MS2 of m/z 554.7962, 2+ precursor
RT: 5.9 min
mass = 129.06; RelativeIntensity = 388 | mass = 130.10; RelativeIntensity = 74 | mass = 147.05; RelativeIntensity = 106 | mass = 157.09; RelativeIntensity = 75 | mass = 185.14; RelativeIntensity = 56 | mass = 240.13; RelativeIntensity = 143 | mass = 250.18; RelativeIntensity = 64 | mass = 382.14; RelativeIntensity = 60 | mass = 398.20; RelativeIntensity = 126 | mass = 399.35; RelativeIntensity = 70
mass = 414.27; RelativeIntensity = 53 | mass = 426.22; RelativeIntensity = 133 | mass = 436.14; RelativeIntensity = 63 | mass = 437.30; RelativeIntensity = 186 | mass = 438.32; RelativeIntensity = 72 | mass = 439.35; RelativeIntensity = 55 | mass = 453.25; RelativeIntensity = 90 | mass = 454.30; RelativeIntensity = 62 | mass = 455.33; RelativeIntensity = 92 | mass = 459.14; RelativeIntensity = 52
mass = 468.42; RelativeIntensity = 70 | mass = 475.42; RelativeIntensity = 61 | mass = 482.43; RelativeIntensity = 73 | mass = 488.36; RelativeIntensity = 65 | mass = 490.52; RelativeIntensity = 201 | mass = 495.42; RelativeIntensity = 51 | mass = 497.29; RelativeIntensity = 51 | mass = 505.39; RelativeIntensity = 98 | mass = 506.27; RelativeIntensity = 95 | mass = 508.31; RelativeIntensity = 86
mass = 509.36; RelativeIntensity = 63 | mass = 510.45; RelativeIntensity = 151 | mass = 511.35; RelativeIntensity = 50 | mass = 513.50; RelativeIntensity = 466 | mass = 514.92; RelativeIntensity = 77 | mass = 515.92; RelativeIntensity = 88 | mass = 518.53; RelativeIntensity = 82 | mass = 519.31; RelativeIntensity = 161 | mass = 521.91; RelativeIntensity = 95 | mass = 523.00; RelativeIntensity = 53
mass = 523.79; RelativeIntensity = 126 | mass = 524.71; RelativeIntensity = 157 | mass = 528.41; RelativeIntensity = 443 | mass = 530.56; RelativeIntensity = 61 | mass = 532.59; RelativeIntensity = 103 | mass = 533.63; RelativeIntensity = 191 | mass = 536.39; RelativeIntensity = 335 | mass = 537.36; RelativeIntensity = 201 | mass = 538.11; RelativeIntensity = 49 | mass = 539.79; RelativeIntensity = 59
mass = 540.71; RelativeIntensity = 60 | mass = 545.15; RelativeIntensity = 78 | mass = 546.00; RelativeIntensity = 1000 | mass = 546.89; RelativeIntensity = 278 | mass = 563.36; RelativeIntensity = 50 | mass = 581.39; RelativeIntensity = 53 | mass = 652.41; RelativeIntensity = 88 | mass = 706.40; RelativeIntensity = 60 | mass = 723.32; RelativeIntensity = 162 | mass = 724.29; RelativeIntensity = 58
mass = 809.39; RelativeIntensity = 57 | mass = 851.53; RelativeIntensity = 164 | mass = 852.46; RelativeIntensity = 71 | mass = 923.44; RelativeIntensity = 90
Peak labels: 147.05 is y1 | 250.18 is y2 | 581.39 is y5 | 652.41 is y6 | 723.32 is y7 | 851.53 is y8 | 426.22 is y8^2+ | 490.52 is y9^2+ | 528.41 is b5 | 129.06 is y1-18 | 563.36 is y5-18 | 706.40 is y7-17 | 240.13 is b2-18 | 510.45 is b5-18 | 546.00 is p-18^2+ | 724.29 is y7 isotope | 852.46 is y8 isotope
Peptide call: EKKAALSMCK [0.99]
Explained intensity: 41%; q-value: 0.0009; Source protein: Prostaglandin-H2 D-isomerase (PTGDS, P41222); Residues: 57-66; Taxon: Homo sapiens; Measured neutral mass: 1107.578 Da; Order not shown by the fragments: L6-M8

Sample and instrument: The sample analysed here came from Homo sapiens. Experimental condition: material: cerebrospinal fluid. Proteolysis was carried out with trypsin. Instrument: Orbitrap Fusion Lumos; fragmentation: HCD. Fragments were measured at unit resolution, so match them within 0.5 m/z.